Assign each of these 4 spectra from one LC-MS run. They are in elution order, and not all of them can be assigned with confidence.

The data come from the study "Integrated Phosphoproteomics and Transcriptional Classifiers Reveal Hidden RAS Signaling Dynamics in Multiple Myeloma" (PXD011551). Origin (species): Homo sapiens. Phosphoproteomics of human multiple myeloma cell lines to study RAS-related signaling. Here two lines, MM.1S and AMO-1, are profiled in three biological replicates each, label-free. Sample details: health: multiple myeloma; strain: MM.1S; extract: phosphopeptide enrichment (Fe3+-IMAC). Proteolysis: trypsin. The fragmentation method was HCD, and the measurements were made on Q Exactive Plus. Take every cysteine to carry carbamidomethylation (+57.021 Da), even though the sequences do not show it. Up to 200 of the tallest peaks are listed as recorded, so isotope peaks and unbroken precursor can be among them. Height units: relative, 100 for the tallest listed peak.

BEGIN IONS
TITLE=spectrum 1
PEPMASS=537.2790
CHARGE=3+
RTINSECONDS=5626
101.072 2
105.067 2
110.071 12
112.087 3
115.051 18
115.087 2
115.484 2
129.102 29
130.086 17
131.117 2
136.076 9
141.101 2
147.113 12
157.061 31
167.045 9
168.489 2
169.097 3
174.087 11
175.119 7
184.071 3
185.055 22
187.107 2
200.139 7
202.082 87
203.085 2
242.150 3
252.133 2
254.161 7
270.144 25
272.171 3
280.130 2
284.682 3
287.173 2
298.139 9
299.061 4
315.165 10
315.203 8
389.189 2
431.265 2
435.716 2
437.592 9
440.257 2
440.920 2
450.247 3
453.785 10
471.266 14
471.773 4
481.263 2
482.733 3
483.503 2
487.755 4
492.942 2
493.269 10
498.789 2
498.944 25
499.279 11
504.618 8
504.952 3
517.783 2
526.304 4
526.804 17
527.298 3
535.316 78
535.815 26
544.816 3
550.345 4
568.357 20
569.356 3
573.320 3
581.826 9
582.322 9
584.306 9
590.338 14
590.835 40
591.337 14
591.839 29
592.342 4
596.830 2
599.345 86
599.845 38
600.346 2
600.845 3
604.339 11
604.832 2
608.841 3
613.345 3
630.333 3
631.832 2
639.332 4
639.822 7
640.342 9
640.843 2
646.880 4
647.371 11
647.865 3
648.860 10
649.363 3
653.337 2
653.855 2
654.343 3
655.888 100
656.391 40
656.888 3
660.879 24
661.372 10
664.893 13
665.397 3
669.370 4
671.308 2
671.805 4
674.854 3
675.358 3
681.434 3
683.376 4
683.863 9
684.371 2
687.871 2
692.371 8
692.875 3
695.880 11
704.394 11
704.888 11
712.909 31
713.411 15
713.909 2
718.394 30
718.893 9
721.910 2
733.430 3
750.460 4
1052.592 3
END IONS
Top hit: SNIQYRS[+79.9663]LPRPAK
Estimated probability: 0.99
Intensity explained: 54%
Cleavages seen: 7 of 12
Taxon: Homo sapiens
Ion assignments: Imm-Q = 101.072, Imm-R-NH3 = 112.087, y1-H2O = 129.102, y1-NH3 = 130.086, Imm-Y = 136.076, int(PA-CO) = 141.101, y1 = 147.113, int(PA) = 169.097, a2 = 174.087, b2-H2O = 184.071, b2-NH3 = 185.055, y2-H2O = 200.139, b2 = 202.082, b2 13C = 203.085, int(IQ) = 242.150, int(PR) = 254.161, y5²⁺ = 284.682, a3 = 287.173, b3-NH3 = 298.139, b3 = 315.165, y3 = 315.203, y8-H3PO4²⁺ = 453.785, p-H3PO4³⁺ = 504.618, p-H3PO4³⁺ 13C = 504.952, y9-H3PO4²⁺ = 535.316, y9-H3PO4²⁺ 13C = 535.815, y5 = 568.357, y5 13C = 569.356, y9²⁺ = 584.306, y10-H3PO4²⁺ = 599.345, y10-H3PO4²⁺ 13C = 599.845, y10-H3PO4²⁺ 13C2 = 600.346, y10-H3PO4²⁺ 13C3 = 600.845, y10-H2O²⁺ = 639.332, y10-NH3²⁺ = 639.822, y11-H3PO4²⁺ = 655.888, y11-H3PO4²⁺ 13C = 656.391, y11-H3PO4²⁺ 13C2 = 656.888, y6 = 681.434, b12-H3PO4²⁺ = 683.376, y12-H3PO4²⁺ = 712.909, y12-H3PO4²⁺ 13C = 713.411, y12-H3PO4²⁺ 13C2 = 713.909, y7-H3PO4 = 750.460

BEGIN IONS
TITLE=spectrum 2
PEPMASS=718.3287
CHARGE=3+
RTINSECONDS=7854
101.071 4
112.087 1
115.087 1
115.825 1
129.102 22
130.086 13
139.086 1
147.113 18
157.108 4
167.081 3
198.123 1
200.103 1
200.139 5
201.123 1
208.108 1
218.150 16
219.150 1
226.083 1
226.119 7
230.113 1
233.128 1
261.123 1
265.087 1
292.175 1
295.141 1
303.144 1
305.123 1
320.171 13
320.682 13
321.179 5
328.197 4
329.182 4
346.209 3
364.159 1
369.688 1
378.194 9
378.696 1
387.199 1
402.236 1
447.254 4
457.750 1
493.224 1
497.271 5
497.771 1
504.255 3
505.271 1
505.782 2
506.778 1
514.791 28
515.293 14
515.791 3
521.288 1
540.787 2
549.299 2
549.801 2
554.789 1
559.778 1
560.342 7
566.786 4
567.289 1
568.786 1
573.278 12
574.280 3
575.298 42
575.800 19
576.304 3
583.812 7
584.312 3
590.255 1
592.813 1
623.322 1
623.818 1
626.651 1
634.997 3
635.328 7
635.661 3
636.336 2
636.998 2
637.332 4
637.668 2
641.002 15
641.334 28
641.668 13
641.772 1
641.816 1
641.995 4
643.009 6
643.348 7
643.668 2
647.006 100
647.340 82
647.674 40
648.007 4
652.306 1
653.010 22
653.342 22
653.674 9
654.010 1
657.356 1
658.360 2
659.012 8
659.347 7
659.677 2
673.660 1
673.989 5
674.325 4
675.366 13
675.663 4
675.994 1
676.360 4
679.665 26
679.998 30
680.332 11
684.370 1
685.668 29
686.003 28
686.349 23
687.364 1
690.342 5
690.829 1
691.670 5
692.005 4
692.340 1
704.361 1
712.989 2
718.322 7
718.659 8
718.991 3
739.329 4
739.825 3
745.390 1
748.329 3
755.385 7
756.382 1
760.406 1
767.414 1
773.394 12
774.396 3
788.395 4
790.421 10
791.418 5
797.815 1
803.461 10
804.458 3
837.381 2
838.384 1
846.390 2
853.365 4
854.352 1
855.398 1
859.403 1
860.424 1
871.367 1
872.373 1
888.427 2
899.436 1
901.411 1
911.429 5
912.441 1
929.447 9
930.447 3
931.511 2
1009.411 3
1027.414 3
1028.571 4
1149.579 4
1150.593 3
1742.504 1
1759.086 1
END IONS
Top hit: RYPSS[+79.9663]ISSS[+79.9663]PQKDLTQAK
Estimated probability: 0.65
Other possibilities: RYPSSIS[+79.9663]SS[+79.9663]PQKDLTQAK, probability 0.25
The fragments leave the site open.
Taxon: Homo sapiens
Ion assignments, taking the likeliest candidate: Imm-Q = 101.071, Imm-R-NH3 = 112.087, y1-H2O = 129.102, y1-NH3 = 130.086, y1 = 147.113, y2-H2O = 200.139, y2-NH3 = 201.123, y2 = 218.150, a2 = 292.175, b2-NH3 = 303.144, b2 = 320.171, y3-H2O = 328.197, y3-NH3 = 329.182, y3 = 346.209, b7-H3PO4²⁺ = 387.199, y7²⁺ = 402.236, y4 = 447.254, y8-NH3²⁺ = 457.750, b4 = 504.255, y9-H2O²⁺ = 505.782, y9²⁺ = 514.791, y9²⁺ 13C = 515.293, y9²⁺ 13C2 = 515.791, y10-H3PO4²⁺ = 549.299, y10-H3PO4²⁺ 13C = 549.801, y5 = 560.342, b5-H3PO4 = 573.278, b5-H3PO4 13C = 574.280, y11-H3PO4²⁺ = 592.813, y6-H2O = 657.356, y6 = 675.366, p-H3PO4³⁺ = 685.668, p-H3PO4³⁺ 13C = 686.003, p³⁺ = 718.322, p³⁺ 13C = 718.659, p³⁺ 13C2 = 718.991, b13-H3PO4²⁺ = 748.329, b7-H3PO4 = 773.394, b7-H3PO4 13C = 774.396, y7 = 803.461, y7 13C = 804.458, b7-H2O = 853.365, b7-NH3 = 854.352, b15-H3PO4²⁺ = 855.398, b8-H3PO4 = 860.424, b7 = 871.367, y8 = 931.511, b9-H3PO4 = 1027.414, y9 = 1028.571

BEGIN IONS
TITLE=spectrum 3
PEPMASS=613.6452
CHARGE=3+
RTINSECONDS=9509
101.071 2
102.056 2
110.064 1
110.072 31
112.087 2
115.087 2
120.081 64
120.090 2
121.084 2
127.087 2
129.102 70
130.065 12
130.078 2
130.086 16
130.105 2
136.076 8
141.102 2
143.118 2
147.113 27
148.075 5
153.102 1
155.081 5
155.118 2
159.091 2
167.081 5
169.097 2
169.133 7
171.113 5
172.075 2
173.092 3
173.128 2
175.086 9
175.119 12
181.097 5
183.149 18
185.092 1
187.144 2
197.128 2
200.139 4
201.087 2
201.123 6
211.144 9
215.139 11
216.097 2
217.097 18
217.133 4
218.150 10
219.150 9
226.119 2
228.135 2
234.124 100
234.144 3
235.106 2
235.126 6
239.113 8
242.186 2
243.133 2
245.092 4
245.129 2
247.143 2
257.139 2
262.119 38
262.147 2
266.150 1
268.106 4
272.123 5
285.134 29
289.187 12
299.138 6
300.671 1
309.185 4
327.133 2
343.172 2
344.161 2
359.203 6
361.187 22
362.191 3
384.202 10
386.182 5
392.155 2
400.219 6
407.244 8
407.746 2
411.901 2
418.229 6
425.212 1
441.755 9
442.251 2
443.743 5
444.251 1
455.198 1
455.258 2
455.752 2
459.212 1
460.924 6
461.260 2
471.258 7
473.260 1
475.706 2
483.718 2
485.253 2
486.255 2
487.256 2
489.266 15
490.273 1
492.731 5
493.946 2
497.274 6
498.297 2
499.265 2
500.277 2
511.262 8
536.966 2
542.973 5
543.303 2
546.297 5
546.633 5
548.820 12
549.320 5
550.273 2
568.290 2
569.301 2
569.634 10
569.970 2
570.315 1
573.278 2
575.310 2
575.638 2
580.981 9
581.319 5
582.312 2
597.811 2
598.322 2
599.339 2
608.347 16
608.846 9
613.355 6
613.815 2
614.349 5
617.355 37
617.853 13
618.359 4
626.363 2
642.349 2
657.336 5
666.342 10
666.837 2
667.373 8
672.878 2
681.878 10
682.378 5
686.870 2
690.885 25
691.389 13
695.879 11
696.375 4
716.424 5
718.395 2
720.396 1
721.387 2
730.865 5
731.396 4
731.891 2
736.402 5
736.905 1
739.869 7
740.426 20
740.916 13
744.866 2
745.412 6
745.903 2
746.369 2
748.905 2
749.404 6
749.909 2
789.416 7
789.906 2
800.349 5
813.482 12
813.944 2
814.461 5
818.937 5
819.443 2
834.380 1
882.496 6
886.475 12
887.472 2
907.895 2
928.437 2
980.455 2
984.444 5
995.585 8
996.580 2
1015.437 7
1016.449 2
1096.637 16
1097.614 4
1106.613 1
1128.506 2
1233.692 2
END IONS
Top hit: NFVFHTLS[+79.9663]PVKAEAAK
Estimated probability: 0.99
Intensity explained: 61%
Cleavages seen: 12 of 15
Taxon: Homo sapiens
Ion assignments: Imm-E = 102.056, Imm-H = 110.072, Imm-F = 120.081, Imm-F 13C = 121.084, y1-H2O = 129.102, y1-NH3 = 130.086, y1 = 147.113, int(PV-CO) = 169.133, int(AE-CO) = 173.092, int(TL-CO) = 187.144, int(PV) = 197.128, y2-H2O = 200.139, int(AE) = 201.087, y2-NH3 = 201.123, int(TL) = 215.139, y2 = 218.150, int(FV-CO) = 219.150, a2 = 234.124, a2 13C = 235.126, int(HT) = 239.113, b2-NH3 = 245.092, int(FV) = 247.143, int(FH-CO) = 257.139, b2 = 262.119, int(AEA) = 272.123, int(FH) = 285.134, y3 = 289.187, y6-NH3²⁺ = 300.671, y6²⁺ = 309.185, b3-H2O = 343.172, b3-NH3 = 344.161, b3 = 361.187, b3 13C = 362.191, int(VFH) = 384.202, int(FHT) = 386.182, y4-H2O = 400.219, y8²⁺ = 407.244, y8²⁺ 13C = 407.746, y4 = 418.229, y9-H3PO4²⁺ = 441.755, y5-H2O = 471.258, int(VFHT) = 485.253, y5 = 489.266, y5 13C = 490.273, y10-H3PO4²⁺ = 498.297, int(FHTL) = 499.265, y11-H3PO4²⁺ = 548.820, y11-H3PO4²⁺ 13C = 549.320, p-H3PO4³⁺ = 580.981, p-H3PO4³⁺ 13C = 581.319, y11²⁺ = 597.811, y6 = 617.355, y6 13C = 618.359, y12-H2O²⁺ = 657.336, y12²⁺ = 666.342, y13-H3PO4²⁺ = 690.885, y13-H3PO4²⁺ 13C = 691.389, y7 = 716.424, y13-H2O²⁺ = 730.865, y13²⁺ = 739.869, y14-H3PO4²⁺ = 740.426, y8 = 813.482, y9-H3PO4 = 882.496, y10-H3PO4 = 995.585, y10-H3PO4 13C = 996.580, y11-H3PO4 = 1096.637, y12-H3PO4 = 1233.692

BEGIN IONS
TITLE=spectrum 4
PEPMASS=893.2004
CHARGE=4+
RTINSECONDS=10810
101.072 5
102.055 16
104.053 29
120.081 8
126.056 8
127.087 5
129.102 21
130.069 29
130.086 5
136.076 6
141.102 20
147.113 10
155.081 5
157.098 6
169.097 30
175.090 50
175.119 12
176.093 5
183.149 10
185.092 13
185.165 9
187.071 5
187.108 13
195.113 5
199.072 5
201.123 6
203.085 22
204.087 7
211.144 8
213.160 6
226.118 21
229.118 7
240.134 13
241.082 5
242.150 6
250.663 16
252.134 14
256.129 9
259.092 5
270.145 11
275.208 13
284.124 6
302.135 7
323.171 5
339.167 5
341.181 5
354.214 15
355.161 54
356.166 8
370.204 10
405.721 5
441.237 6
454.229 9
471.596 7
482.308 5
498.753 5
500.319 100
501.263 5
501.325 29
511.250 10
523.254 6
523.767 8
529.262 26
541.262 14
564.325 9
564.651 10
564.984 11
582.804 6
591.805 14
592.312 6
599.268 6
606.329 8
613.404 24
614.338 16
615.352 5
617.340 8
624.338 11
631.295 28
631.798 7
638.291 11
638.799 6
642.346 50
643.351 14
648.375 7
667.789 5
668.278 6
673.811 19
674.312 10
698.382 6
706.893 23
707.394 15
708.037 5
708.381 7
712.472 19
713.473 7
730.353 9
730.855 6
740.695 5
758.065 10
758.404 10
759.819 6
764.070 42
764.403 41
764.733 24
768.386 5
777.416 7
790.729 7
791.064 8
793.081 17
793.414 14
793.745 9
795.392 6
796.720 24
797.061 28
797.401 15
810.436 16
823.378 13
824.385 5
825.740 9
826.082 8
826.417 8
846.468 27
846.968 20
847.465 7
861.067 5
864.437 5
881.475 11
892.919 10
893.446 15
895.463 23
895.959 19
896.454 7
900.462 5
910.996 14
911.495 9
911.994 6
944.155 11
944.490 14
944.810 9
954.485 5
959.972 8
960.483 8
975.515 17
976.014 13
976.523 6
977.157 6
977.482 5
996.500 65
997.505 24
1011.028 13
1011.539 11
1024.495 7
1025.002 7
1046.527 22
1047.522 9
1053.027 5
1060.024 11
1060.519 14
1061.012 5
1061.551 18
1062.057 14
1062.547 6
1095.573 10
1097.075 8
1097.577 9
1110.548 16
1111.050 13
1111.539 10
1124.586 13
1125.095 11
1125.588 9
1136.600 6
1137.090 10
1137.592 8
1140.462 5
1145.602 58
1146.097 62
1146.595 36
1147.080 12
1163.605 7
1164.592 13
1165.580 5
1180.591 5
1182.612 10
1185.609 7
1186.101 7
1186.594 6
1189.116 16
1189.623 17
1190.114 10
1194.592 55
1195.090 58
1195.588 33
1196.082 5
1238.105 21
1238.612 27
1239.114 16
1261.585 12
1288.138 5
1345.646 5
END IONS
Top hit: LPSSSGLPAADVSPATAEEPLS[+79.9663]PSTPTRRPPFTR
Estimated probability: 0.95
Intensity explained: 54%
Cleavages seen: 17 of 33
Taxon: Homo sapiens
Ion assignments: Imm-E = 102.055, Imm-F = 120.081, int(PA-CO) = 141.102, int(PS-CO) = 157.098, int(PA) = 169.097, y1 = 175.119, a2 = 183.149, int(PS) = 185.092, int(AD) = 187.071, int(VS) = 187.108, int(PP) = 195.113, b2 = 211.144, int(PAA) = 240.134, int(EE-H2O) = 241.082, y4-NH3²⁺ = 252.134, int(SPA) = 256.129, int(EE) = 259.092, int(PAT) = 270.145, int(DVS-H2O) = 284.124, int(DVS) = 302.135, int(PATA) = 341.181, int(PAAD) = 355.161, int(PAAD) 13C = 356.166, b5-H2O = 454.229, y12³⁺ = 471.596, a6 = 501.263, b6-H2O = 511.250, b6 = 529.262, int(PAADVS) = 541.262, y9²⁺ = 564.325, int(PATAEE) = 599.268, y10-NH3²⁺ = 606.329, y5 = 617.340, b7-H2O = 624.338, b7 = 642.346, b7 13C = 643.351, y12-NH3²⁺ = 698.382, y12²⁺ = 706.893, y12²⁺ 13C = 707.394, y19³⁺ = 740.695, y21³⁺ = 796.720, y21³⁺ 13C = 797.061, y21³⁺ 13C2 = 797.401, b9 = 810.436, y22³⁺ = 825.740, y22³⁺ 13C = 826.082, y22³⁺ 13C2 = 826.417, y15-H3PO4²⁺ = 846.468, y15-H3PO4²⁺ 13C = 846.968, y15-H3PO4²⁺ 13C2 = 847.465, b10 = 881.475, y15²⁺ = 895.463, y15²⁺ 13C = 895.959, y15²⁺ 13C2 = 896.454, y16-H3PO4²⁺ = 910.996, y16-H3PO4²⁺ 13C = 911.495, y16-H3PO4²⁺ 13C2 = 911.994, y16²⁺ = 959.972, y17-H3PO4²⁺ = 975.515, y17-H3PO4²⁺ 13C = 976.014, y17-H3PO4²⁺ 13C2 = 976.523, b11 = 996.500, b11 13C = 997.505, y18-H3PO4²⁺ = 1011.028, y17²⁺ = 1024.495, y17²⁺ 13C = 1025.002, y18²⁺ = 1060.024, y18²⁺ 13C = 1060.519, y18²⁺ 13C2 = 1061.012, y19-H3PO4²⁺ = 1061.551, y19-H3PO4²⁺ 13C = 1062.057, b12 = 1095.573, y20-H3PO4²⁺ = 1097.075, y20-H3PO4²⁺ 13C = 1097.577, y19²⁺ = 1110.548, y19²⁺ 13C = 1111.050, y21-H3PO4²⁺ = 1145.602, y21-H3PO4²⁺ 13C = 1146.097, y21-H3PO4²⁺ 13C2 = 1146.595, b13-H2O = 1164.592, b13 = 1182.612, y22-H3PO4²⁺ = 1189.116, y22-H3PO4²⁺ 13C = 1189.623, y21²⁺ = 1194.592, y21²⁺ 13C = 1195.090, y21²⁺ 13C2 = 1195.588, y21²⁺ 13C3 = 1196.082, y22²⁺ = 1238.105, y22²⁺ 13C = 1238.612, y22²⁺ 13C2 = 1239.114